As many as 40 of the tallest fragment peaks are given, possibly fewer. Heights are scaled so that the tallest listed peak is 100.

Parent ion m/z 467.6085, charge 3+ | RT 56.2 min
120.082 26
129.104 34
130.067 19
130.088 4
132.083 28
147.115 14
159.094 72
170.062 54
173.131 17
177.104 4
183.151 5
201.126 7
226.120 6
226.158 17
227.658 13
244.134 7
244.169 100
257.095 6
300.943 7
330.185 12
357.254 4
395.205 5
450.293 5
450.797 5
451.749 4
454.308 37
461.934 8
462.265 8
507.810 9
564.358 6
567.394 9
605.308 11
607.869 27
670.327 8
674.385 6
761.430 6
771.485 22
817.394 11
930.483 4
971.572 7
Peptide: WSLDKGFLPLPK (confident)
Bond coverage: 9 of 11
Assigned peaks:
m/z 120.08: imm. F
m/z 129.10: y1-18
m/z 130.09: y1-17
m/z 147.12: y1
m/z 159.09: imm. W
m/z 173.13: internal-SL-28
m/z 201.13: internal-SL
m/z 226.16: y2-18
m/z 227.66: y4^2+
m/z 244.13: internal-DK
m/z 244.17: y2
m/z 357.25: y3
m/z 450.29: y8^2+
m/z 450.80: y8^2+ iso1
m/z 454.31: y4
m/z 461.93: prec-17^3+
m/z 462.27: prec-17^3+ iso1
m/z 507.81: y9^2+
m/z 567.39: y5
m/z 607.87: y11^2+
m/z 670.33: b6-17
m/z 771.49: y7
m/z 817.39: b7-17
m/z 930.48: b8-17

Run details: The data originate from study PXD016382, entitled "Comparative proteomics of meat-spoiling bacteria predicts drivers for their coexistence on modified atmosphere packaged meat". Sample conditions: material: bacterial cells; medium: meat simulation medium; time: exponential growth phase. Proteins were digested with trypsin. MS2 spectra: HCD, acquired on Q Exactive HF-X.